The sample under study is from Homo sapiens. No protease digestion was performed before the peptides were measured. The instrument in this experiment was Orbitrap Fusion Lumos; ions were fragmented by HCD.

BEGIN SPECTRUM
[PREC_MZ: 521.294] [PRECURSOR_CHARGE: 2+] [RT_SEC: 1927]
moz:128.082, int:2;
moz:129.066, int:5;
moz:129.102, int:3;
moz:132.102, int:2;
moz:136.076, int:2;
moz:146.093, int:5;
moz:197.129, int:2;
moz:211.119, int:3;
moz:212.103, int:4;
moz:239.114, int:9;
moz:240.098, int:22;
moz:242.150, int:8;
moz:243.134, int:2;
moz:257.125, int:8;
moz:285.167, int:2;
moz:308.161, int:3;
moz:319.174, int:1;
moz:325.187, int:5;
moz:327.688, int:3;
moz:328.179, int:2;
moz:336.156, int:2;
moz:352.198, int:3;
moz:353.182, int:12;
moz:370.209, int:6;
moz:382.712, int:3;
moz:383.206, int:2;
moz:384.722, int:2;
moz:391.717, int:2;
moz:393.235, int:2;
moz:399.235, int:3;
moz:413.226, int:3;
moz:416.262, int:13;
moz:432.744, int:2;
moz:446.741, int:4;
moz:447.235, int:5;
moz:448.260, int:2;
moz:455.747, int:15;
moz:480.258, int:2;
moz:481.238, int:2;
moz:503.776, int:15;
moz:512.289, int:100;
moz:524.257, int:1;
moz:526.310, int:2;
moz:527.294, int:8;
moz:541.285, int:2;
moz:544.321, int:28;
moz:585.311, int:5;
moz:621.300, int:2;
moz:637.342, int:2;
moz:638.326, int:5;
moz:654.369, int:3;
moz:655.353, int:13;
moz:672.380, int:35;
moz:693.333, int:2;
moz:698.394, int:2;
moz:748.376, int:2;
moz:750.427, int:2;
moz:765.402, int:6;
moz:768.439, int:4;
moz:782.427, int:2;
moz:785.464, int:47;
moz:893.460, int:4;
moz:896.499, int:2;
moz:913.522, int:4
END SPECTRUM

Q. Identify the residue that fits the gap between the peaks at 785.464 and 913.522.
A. Observed 128.058, residue mass 128.059, matched to glutamine (Q).

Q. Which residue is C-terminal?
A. L/I (leucine or isoleucine).

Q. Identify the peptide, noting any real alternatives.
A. {"QQLQQRQI": "near certain"}

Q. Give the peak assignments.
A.
132.10	y1+
239.11	b2-H2O+
240.10	b2-NH3+
242.15	y2-H2O+
243.13	y2-NH3+
257.13	b2+
285.17	internal QR
328.18	y5-NH3++
352.20	b3-H2O+
353.18	b3-NH3+
370.21	b3+
382.71	b6-H2O++
383.21	b6-NH3++
384.72	y6-NH3++
391.72	b6++
393.24	y6++
399.24	y3-NH3+
413.23	internal QQR
416.26	y3+
446.74	b7-H2O++
447.24	b7-NH3++
455.75	b7++
480.26	b4-H2O+
481.24	b4-NH3+
512.29	precursor-H2O++
526.31	y4-H2O+
527.29	y4-NH3+
541.29	internal QQRQ
544.32	y4+
655.35	y5-NH3+
672.38	y5+
765.40	b6-NH3+
768.44	y6-NH3+
782.43	b6+
785.46	y6+
893.46	b7-NH3+
896.50	y7-NH3+
913.52	y7+

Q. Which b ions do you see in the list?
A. b2, b3, b6 and b7.